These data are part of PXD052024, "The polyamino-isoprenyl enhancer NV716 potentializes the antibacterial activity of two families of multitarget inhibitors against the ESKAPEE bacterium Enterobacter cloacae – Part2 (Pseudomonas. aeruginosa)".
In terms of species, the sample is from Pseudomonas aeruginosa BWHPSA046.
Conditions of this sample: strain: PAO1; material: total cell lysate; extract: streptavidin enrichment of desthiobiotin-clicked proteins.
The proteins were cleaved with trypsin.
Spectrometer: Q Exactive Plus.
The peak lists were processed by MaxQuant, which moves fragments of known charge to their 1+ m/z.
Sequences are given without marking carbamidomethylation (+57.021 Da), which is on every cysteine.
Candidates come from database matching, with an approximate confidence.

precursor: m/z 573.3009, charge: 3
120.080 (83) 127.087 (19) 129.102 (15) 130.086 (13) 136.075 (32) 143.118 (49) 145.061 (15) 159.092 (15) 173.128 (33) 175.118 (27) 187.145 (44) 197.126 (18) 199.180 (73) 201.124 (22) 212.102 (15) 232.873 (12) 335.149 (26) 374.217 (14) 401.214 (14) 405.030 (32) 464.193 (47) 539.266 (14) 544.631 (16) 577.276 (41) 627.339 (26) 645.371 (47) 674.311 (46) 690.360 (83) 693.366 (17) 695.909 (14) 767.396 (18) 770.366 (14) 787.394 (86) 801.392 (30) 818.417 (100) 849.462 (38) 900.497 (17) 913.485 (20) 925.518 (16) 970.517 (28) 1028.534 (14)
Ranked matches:
* KGSTGENLLQLLECR | 99%
Modified residues: only the fixed ones
Mass error: -1.2 ppm
Bond coverage: 8 of 14
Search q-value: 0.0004
Source protein: Small ribosomal subunit protein uS4 (rpsD, O52759)
Residues: 83-97
Order not fixed by the main ion series: K1-N7
Labelled peaks: {"818.417": "y6", "787.394": "b8", "690.360": "y5", "464.193": "y3", "674.311": "b7", "577.276": "y4", "801.392": "y6-NH3", "175.118": "y1", "335.149": "y2", "913.485": "y7-H2O", "145.061": "int(GS)", "770.366": "b8-NH3", "1028.534": "b10"}